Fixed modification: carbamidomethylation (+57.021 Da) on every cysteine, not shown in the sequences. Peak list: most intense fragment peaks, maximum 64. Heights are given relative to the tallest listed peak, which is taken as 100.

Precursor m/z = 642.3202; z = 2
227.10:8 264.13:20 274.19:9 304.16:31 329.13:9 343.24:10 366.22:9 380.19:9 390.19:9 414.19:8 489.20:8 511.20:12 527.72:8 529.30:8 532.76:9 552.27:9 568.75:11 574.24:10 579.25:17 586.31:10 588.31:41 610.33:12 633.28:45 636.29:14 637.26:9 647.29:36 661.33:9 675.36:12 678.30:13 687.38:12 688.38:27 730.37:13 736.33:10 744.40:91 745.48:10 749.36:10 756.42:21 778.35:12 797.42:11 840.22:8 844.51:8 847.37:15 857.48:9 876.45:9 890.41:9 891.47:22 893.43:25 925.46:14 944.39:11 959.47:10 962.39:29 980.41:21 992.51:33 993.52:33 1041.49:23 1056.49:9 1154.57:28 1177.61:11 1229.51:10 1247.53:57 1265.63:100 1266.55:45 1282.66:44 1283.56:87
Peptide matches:
  QYTFGVGGAEVR [99%]
Modified residues: none | Mass error: -3.7 ppm | Bonds covered: 6 of 11 | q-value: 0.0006 | Source protein: C-reactive protein (Crp, P14847) | Observed mass: 1282.626 Da
What each peak is:
744.40  y8
588.31  y6
992.51  y10
891.47  y9
264.13  a2
579.25  b5-H2O
687.38  y7
736.33  b7-NH3
274.19  y2

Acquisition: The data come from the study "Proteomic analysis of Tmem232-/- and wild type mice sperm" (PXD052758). Sample from Mus musculus. Sample conditions: material: sperm from caudal epididymis; time: 8 weeks old; multiplexed genotypes: Tmem232 knockout and wild type. Protease for the digest: trypsin. Measured on timsTOF Pro. Peaks come from MaxQuant's processed lists, in which most multiply charged fragments are given as 1+.